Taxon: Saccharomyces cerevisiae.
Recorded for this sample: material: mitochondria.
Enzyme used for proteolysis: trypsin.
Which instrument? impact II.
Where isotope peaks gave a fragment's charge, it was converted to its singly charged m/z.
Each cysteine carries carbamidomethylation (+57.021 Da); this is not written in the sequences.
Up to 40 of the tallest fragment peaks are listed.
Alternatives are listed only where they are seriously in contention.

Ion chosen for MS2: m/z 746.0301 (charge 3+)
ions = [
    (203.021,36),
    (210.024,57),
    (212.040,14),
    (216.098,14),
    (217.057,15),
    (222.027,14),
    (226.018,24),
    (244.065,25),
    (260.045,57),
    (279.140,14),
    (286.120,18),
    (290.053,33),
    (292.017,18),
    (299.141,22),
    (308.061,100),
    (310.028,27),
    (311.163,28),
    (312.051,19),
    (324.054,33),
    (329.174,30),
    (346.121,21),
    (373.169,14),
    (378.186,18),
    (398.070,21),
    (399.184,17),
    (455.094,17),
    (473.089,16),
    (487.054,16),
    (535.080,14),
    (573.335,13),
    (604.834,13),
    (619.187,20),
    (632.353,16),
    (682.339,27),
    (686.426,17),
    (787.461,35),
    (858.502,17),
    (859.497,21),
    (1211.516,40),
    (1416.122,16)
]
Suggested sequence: NTINPSSTEESSMATLQAVQK - 90%
Mods: none; Molecular formula: C91H154N26O37S; From protein: Peroxisomal hydratase-dehydrogenase-epimerase (FOX2, Q02207); Precursor neutral mass: 2235.068 Da; Order not fixed by the main ion series: N1-T2, I3-M13, T15-L16, Q17-K21
Peak assignments:
* 216.098 = b2
* 573.335 = y5
* 787.461 = y7
* 858.502 = y8